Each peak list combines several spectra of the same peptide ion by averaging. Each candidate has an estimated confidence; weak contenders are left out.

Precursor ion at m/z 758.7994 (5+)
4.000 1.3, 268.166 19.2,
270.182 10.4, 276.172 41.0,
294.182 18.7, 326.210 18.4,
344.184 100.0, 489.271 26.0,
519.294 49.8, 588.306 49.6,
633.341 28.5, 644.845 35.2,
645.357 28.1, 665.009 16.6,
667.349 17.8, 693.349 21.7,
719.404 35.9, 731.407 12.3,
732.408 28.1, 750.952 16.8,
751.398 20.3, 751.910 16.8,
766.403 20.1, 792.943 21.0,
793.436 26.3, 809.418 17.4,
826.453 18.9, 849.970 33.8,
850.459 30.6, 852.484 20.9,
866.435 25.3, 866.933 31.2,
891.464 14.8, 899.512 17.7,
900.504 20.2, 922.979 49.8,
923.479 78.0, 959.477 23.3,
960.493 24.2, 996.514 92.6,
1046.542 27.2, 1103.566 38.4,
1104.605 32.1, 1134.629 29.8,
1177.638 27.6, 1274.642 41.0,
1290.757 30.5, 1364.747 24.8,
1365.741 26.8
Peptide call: FKLDALLIHSGELFN[+0.9840]VFLDDHPYPFKVNPQFK
Confidence in the match: very likely, 90%
Molecular formula: C183H265N41O47
Monoisotopic mass: 3788.9607 Da
Backbone bonds with an ion: 15 of 31
Protein match: Xaa-Pro dipeptidase (pepQ, P21165)
Organism: Escherichia coli
Residues the ladder does not order: F1-K2, L3-I8, H9-L13, P22-Y23, P24-K26, P29-Q30, F31-K32
Peak identities: y16++ 996.514, y15++ M+1 923.479, y4+ 519.294, y15++ 922.979, b2+ 276.172, y18++ 1103.566, b13++ 719.404, y9+ 1104.605, y14++ M+1 866.933, b15++ 850.459, y5+ 633.341, y6+ 732.408, y11+ M+1 1365.741, b14++ M+1 793.436, y14++ 866.435, y11+ 1364.747, y24+++ 959.477, b14++ 792.943, y12++ 751.398, y2+ 294.182, b21+++ 809.418, y12++ M+1 751.910, b16-NH3++ 891.464

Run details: Taxonomy: Escherichia coli. Precursor fragmentation: HCD.